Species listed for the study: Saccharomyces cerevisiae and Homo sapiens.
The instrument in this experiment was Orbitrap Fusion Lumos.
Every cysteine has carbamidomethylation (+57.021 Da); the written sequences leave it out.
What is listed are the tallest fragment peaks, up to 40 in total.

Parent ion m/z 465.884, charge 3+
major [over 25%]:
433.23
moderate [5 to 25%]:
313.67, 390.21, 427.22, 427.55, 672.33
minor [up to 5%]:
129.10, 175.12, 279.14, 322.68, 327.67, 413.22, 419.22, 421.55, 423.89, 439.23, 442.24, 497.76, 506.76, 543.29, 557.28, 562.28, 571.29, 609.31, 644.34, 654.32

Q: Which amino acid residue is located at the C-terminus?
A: Arginine (R).

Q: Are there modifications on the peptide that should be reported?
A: Modified: yes (phosphorylation on S7).

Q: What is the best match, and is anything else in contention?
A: EREKEPS(+79.97)RER
Conf.: 0.99
Other candidates: none found

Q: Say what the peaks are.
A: y1 (175.12), b4 (543.29), b5 (672.33), y3-H2O (442.24), y5-H3PO4 2+ (313.67), y8-H3PO4 2+ (506.76), b5-H2O (654.32), b5-H2O 2+ (327.67), b8-H3PO4 2+ (497.76), b9-H3PO4 2+ (562.28), a5 (644.34), precursor-H3PO4 3+ (433.23)

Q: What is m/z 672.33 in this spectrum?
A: Ion b5 is the peak at m/z 672.33: the first 5 residues (EREKE), charge 1+.

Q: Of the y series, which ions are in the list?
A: y1.